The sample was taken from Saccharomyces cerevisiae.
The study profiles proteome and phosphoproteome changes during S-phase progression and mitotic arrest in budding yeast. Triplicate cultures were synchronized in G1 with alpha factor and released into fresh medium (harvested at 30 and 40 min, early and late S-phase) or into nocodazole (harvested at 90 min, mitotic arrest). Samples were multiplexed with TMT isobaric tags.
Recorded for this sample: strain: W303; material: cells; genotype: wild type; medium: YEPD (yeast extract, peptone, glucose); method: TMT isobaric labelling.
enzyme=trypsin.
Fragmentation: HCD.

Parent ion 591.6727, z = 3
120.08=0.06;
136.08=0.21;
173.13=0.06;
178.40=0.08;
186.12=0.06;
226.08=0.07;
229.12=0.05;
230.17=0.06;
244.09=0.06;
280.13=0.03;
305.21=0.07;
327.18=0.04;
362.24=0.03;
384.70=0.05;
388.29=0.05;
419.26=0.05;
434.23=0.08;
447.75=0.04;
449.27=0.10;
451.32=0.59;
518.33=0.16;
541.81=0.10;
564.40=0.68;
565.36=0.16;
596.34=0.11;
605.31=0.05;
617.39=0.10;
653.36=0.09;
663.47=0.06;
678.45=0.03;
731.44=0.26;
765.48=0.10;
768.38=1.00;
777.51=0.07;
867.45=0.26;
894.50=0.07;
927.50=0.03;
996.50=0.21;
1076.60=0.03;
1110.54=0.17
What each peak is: 768.38 [b5] | 564.40 [y2] | 451.32 [y1] | 867.45 [b6] | 996.50 [b7] | 1110.54 [b8] | 596.34 [b3] | 449.27 [b2] | 653.36 [b4] | 305.21 [intact tag] | 777.51 [y4] | 226.08 [internal-EN-H2O] | 244.09 [internal-EN] | 663.47 [y3] | 120.08 [imm(F)] | 229.12 [internal-VE] | 362.24 [b1]
Top hit: [+304.2071]-GSFGDVENVLK[+304.2071]
Confidence: near certain, 99%
Chemical formula: C67[13C]14H131N15[15N]4O24 | Calculated mass: 1771.9965 Da | Precursor mass error: -0.2 ppm | Share of listed intensity explained: 66% | Bond coverage: 10 of 10 | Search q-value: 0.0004 | Source protein: Mitochondrial-processing peptidase subunit alpha (MAS2, P11914) | Residues: 451-461 | Protein's organism: Saccharomyces cerevisiae